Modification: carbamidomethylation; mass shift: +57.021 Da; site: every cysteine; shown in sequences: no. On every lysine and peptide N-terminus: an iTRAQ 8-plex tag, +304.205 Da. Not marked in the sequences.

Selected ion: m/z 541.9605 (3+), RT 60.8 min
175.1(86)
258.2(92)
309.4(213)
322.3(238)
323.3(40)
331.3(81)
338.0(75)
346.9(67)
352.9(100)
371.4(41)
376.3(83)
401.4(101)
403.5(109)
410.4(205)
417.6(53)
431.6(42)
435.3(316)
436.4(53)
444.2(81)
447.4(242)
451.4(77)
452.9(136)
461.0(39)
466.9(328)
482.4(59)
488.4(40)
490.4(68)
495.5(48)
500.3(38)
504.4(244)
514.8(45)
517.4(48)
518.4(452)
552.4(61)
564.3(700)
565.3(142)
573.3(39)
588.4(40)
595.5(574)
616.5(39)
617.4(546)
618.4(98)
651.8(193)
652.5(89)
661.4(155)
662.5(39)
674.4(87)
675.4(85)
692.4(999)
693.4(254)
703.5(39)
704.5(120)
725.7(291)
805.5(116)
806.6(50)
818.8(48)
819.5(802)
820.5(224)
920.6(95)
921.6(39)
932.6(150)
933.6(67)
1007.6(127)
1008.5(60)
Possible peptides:
  AAAVSDIQELM(+15.99)R	99%
Monoisotopic mass: 1622.8605 Da; Mass error: -0.5 ppm; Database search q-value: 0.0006
Assignments:
m/z 175.1: y1
m/z 309.4: b4^2
m/z 322.3: y2
m/z 346.9: y5^2
m/z 352.9: b5^2
m/z 376.3: b1
m/z 401.4: b6-18^2
m/z 403.5: y6^2
m/z 410.4: b6^2
m/z 435.3: y3
m/z 436.4: y3+i
m/z 447.4: b2
m/z 461.0: y7^2
m/z 466.9: b7^2
m/z 490.4: a3
m/z 504.4: y8^2
m/z 518.4: b3
m/z 564.3: y4
m/z 565.3: y4+i
m/z 595.5: b9^2
m/z 617.4: b4
m/z 618.4: b4+i
m/z 651.8: b10^2
m/z 674.4: y5-18
m/z 692.4: y5
m/z 693.4: y5+i
m/z 704.5: b5
m/z 725.7: b11^2
m/z 805.5: y6
m/z 806.6: y6+i
m/z 819.5: b6
m/z 820.5: b6+i
m/z 920.6: y7
m/z 921.6: y7+i
m/z 932.6: b7
m/z 933.6: b7+i
m/z 1007.6: y8
m/z 1008.5: y8+i

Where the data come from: Organism of origin: Rattus rattus. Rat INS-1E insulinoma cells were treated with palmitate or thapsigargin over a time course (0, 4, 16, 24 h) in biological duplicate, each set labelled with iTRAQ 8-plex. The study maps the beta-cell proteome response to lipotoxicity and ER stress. Conditions of this sample: material: INS-1E insulinoma cells; strain: INS-1E. The proteins were cleaved with trypsin. Instrument and fragmentation method: LTQ Orbitrap Velos, CID. MS2 resolution: low (0.5 m/z tolerance).